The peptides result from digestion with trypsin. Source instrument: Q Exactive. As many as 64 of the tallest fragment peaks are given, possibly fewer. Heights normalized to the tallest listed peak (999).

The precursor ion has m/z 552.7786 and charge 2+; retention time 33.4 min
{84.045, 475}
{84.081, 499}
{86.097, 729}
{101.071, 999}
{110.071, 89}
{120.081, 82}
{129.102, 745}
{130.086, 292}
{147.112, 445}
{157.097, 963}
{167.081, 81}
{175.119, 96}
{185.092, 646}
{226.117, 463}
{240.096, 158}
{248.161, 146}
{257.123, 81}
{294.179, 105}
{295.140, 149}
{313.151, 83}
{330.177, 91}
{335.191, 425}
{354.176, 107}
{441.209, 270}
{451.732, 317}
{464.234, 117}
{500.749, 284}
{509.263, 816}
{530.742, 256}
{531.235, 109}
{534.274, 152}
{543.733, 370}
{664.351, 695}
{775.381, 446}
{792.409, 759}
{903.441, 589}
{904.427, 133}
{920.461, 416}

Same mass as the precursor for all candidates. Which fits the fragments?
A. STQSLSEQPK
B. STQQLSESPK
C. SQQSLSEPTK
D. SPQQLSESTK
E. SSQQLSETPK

D: SPQQLSESTK.

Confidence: 99%
Annotation:
147.112: y1
248.161: y2
335.191: y3
464.234: y4
664.351: y6
792.409: y7
920.461: y8
509.263: y9^2+
185.092: b2
313.151: b3
441.209: b4
129.102: y1-H2O
130.086: y1-NH3
775.381: y7-NH3
903.441: y8-NH3
451.732: y8-H2O^2+
500.749: y9-NH3^2+
167.081: b2-H2O
295.140: b3-H2O
157.097: a2
226.117: internal PQ
257.123: internal QQ
354.176: internal PQQ
84.045: imm. E-H2O
84.081: imm. K-NH3
86.097: imm. L/I
101.071: imm. Q